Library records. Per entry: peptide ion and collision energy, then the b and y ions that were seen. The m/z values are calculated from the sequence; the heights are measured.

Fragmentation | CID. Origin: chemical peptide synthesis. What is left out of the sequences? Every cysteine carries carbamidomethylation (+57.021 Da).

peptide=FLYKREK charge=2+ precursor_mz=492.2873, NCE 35
261.160:28.96 = b2
354.713:5.26 = b5++
362.211:52.64 = y5++
418.753:36.84 = y6++
424.223:5.26 = b3
432.257:18.42 = y3
560.352:28.96 = y4
708.419:7.89 = b5
723.415:100.00 = y5
837.462:15.78 = b6

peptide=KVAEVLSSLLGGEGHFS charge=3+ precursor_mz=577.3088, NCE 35
253.118:3.00 = y2
345.646:3.00 = y7++
390.177:5.00 = y3
402.188:13.00 = y8++
428.250:4.00 = b4
447.199:15.00 = y4
458.730:2.00 = y9++
464.279:22.00 = b9++
520.821:56.98 = b10++
527.319:6.00 = b5
545.762:1.00 = y11++
549.332:27.00 = b11++
602.304:1.00 = y12++
633.263:37.99 = y6
640.403:3.00 = b6
642.364:27.00 = b13++
670.875:4.00 = b14++
690.284:100.00 = y7
727.435:1.00 = b7
739.404:16.00 = b15++
751.878:1.00 = y15++
803.368:18.01 = y8
812.938:15.00 = b16++
814.467:4.00 = b8
927.551:20.00 = b9
1040.635:2.00 = b10

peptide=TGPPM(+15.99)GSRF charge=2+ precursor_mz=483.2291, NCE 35
256.129:1.00 = b3
322.187:1.00 = y2
400.690:4.00 = b8++
404.195:100.00 = y7++
432.705:5.00 = y8++
466.241:3.00 = y4
710.329:7.00 = y6
807.382:2.00 = y7

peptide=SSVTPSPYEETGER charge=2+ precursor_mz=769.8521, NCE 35
274.140:1.00 = b3
375.187:21.00 = b4
462.231:3.00 = y4
490.720:3.00 = y8++
534.236:2.00 = y9++
559.272:4.00 = b6
582.762:40.99 = y10++
591.273:3.00 = y5
633.286:52.98 = y11++
720.316:3.00 = y6
726.336:2.00 = y13++
819.388:1.00 = b8
948.431:1.00 = b9
980.432:18.01 = y8
1067.464:5.00 = y9
1077.474:1.00 = b10
1164.517:100.00 = y10
1178.521:2.00 = b11
1265.564:11.00 = y11
1364.585:2.00 = b13